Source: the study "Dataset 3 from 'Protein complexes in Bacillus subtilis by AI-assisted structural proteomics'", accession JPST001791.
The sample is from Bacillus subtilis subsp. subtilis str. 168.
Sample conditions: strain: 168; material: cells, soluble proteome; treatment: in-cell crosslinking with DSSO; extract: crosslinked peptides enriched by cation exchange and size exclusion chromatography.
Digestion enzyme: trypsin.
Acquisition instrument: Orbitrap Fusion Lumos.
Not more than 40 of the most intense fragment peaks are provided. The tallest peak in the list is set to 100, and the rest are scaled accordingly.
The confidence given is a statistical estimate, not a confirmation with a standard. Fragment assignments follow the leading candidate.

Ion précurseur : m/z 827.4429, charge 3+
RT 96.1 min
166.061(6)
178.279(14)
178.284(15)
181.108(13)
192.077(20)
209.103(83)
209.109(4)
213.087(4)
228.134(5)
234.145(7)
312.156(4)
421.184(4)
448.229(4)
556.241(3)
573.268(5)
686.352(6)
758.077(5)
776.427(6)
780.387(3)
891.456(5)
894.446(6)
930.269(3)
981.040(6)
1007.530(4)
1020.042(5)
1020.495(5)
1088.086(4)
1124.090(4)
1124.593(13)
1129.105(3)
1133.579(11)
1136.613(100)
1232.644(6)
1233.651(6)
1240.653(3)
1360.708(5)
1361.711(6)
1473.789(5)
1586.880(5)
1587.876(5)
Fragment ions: y20^2 (1136.613), b2 (209.103), a2 (181.108), y10 (1133.579), y2 (234.145), y12 iso1 (1361.711), y11 iso1 (1233.651), y7 (776.427), y11 (1232.644), int(PDVFNI) (686.352), b8 (894.446), y17^2 (981.040), y12 (1360.708), y13 (1473.789), y14 iso1 (1587.876), int(NI) (228.134), y9 (1020.495), y20^3 (758.077), y8 (891.456), y14 (1586.880), int(PDVFN) (573.268), int(PDV) (312.156), b9 (1007.530), b20^2 (1124.090), int(PD) (213.087), y19^2 (1088.086), b4 (421.184), precursor^2 (1240.653)
Rank 1: AHPDVFNILLQVLEDGRLTDSK
Confidence: 99%
Chemical formula: C110H178N30O35
Mass error: -0.1 ppm
Bond coverage: 13 of 21
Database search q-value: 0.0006
Protein match: Negative regulator of genetic competence ClpC/MecB (clpC, P37571)
Taxon: Bacillus subtilis
Residues the ladder does not order: A1-H2, F6-I8, G16-D20, S21-K22